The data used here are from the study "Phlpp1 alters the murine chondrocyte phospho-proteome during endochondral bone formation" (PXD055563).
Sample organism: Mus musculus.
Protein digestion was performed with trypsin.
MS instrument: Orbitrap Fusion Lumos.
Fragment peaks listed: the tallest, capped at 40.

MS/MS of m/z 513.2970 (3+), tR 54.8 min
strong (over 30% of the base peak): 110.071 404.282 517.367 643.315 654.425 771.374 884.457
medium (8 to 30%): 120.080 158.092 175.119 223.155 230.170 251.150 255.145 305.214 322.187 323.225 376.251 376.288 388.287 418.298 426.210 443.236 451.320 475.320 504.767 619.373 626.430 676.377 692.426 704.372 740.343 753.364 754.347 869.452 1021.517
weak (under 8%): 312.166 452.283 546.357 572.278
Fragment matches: y_1 +R = 175.12 | y_4 +NGP = 443.24 | y_5 +E = 572.28 | y_6 +A = 643.32 | y_7 +Q = 771.37 | y_8 +I = 884.46 | y_9 +H = 1021.52 | b_1 +[+304.2071]-V = 404.28 | b_2 +I = 517.37 | b_3 +H = 654.43 | y_1-NH3 = 158.09 | y_2-NH3 = 255.15 | y_3-NH3 = 312.17 | y_4-NH3 = 426.21 | y_7-H2O = 753.36 | y_7-NH3 = 754.35 | a_1 = 376.29 | a_3 = 626.43 | int IH-CO = 223.16 | int IH = 251.15 | imm. H = 110.07 | whole tag = 305.21
Candidate: [+304.2071]-VIHIQAENGPR
Conf.: very strong, 99%
Mods: a TMTpro tag on the N-terminus; Calculated monoisotopic mass: 1536.8697 Da; Precursor mass error: -0.4 ppm; Cleavages seen: 8 of 10; Source protein: Hyaluronan and proteoglycan link protein 1 (Hapln1, Q9QUP5); Species: Mus musculus